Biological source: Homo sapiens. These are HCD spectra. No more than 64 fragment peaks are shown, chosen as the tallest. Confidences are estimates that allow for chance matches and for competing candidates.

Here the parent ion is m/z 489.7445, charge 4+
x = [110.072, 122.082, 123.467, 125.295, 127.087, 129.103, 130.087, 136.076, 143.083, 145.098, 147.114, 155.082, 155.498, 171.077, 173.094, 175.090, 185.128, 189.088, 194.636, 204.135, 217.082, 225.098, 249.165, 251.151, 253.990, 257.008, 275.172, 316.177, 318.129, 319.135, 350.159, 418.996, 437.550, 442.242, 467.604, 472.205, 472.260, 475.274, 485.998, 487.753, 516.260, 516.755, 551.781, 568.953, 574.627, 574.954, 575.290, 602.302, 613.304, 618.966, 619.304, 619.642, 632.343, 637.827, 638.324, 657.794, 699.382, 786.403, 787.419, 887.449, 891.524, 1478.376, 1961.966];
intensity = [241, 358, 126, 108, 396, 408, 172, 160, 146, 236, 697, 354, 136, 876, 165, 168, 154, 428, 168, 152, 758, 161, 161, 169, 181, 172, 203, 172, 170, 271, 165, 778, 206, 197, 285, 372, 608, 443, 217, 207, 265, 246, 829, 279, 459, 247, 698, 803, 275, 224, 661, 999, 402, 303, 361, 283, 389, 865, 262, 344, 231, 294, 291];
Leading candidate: TDQSHLATAGSTSSHSLQK
Match probability: 99%
Calculated monoisotopic mass: 1954.9344 Da; Intensity explained: 35%; Bonds covered: 12 of 18
Identified fragments:
110.072  immonium H
129.103  y1-H2O
130.087  y1-NH3
147.114  y1
189.088  a2
217.082  b2
275.172  y2
487.753  y9++
516.260  y10++
551.781  y11++
602.302  y12++
618.966  y18+++
637.827  y13++
638.324  y13++ isotope
699.382  y6
786.403  y7
887.449  y8